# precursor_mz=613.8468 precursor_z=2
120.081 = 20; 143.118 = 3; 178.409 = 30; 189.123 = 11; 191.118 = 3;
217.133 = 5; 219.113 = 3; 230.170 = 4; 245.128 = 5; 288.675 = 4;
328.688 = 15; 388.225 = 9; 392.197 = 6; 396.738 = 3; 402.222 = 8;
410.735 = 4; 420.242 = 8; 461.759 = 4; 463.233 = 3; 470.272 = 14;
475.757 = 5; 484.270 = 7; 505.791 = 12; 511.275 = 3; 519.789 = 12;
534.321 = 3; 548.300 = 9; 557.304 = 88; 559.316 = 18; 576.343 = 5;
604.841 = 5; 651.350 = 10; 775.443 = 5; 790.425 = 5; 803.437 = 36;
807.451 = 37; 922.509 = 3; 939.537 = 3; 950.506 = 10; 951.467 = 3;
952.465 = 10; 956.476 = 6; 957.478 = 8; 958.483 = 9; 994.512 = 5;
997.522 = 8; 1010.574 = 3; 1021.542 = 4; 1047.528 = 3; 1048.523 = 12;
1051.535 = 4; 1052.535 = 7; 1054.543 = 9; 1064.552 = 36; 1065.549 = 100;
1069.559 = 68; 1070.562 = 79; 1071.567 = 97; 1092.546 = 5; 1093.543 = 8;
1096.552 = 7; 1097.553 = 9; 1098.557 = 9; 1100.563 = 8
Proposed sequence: [TMTpro]-DRPFFAGL [98%]
Mods: a TMTpro tag on the N-terminus | Monoisotopic mass: 1225.6780 Da | Precursor mass error: +0.9 ppm | Intensity explained: 24% | Cleavages seen: 6 of 7 | Neutral mass: 1225.679 Da | Residues whose order the peaks leave open: P3-F4
Assignments: 120.081: Imm-F | 189.123: y2 | 392.197: int PFF | 402.222: b4-NH3 2+ | 410.735: b4 2+ | 420.242: b1 | 463.233: int PFFA | 475.757: b5-NH3 2+ | 484.270: b5 2+ | 511.275: b6-NH3 2+ | 519.789: b6 2+ | 548.300: b7 2+ | 559.316: b2-NH3 | 576.343: b2 | 604.841: prec-H2O 2+ | 651.350: y6 | 790.425: y7-NH3 | 803.437: b4-NH3 | 807.451: y7 | 950.506: b5-NH3 | 1021.542: b6-NH3

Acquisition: The sample derives from Homo sapiens. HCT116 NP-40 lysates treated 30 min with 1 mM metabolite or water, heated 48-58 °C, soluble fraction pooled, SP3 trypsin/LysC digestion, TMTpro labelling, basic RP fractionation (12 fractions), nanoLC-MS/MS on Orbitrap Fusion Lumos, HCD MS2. Conditions of this sample: strain: HCT116; material: cell lysate; extract: soluble fraction after 48-58 °C heat gradient; multiplexed treatments: water control, O-acetyl-ADP-ribose, ADP-ribose, nicotinamide, NAD, AMP (1 mM each). Proteins were cut into peptides with trypsin. Measured on Orbitrap Fusion Lumos (HCD).